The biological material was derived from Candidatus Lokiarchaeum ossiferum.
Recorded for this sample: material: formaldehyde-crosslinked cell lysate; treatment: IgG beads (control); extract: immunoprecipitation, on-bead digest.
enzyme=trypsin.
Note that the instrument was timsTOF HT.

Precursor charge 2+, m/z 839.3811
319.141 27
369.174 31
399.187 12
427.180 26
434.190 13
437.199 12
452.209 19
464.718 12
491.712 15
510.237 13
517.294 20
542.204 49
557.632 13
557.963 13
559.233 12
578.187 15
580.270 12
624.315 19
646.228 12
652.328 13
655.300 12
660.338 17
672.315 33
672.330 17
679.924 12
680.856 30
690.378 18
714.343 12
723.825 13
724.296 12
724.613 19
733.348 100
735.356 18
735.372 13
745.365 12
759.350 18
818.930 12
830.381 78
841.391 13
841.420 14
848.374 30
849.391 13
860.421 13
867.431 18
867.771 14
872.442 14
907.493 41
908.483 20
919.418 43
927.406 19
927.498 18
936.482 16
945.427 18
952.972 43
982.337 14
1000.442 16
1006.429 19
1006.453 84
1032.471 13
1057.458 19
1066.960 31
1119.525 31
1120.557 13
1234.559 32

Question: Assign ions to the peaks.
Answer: y3 437.199, y6 733.348, y7 848.374, y8 919.418, y9 1006.453, y10 1119.525, y11 1234.559, b5 559.233, b6 672.315, b7 759.350, b8 830.381, b9 945.427, b4-NH3 427.180, b5-NH3 542.204, b6-NH3 655.300, b9-H2O 927.406

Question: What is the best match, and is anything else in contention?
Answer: QTDVDLSADPQAMMR - 0.99